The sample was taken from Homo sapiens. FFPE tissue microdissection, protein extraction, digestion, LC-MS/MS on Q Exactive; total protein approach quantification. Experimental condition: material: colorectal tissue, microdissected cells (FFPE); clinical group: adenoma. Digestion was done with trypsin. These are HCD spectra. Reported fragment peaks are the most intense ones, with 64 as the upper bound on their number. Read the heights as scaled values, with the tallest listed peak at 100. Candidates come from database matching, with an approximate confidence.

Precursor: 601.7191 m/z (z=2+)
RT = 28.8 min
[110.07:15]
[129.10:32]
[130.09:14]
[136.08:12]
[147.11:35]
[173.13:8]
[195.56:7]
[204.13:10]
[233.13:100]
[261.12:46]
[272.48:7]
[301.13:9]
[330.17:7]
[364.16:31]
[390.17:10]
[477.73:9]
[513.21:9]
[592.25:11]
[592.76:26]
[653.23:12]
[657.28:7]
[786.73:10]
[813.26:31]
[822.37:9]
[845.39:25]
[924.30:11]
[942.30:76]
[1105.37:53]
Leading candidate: PYEC[Carbamidomethyl]C[Carbamidomethyl]EC[Carbamidomethyl]GK
Conf.: likely, 80%
Competing matches: PYEC[Carbamidomethyl]C[Carbamidomethyl]Q[Deamidated]C[Carbamidomethyl]GK (unlikely, 10%)
The evidence is split between these peptides.
Precursor neutral mass: 1201.424 Da
Identified fragments for the first candidate: 147.11 -> y1; 204.13 -> y2; 364.16 -> y3; 653.23 -> y5; 813.26 -> y6; 942.30 -> y7; 1105.37 -> y8; 261.12 -> b2; 390.17 -> b3; 129.10 -> y1-H2O; 130.09 -> y1-NH3; 924.30 -> y7-H2O; 233.13 -> a2; 136.08 -> imm. Y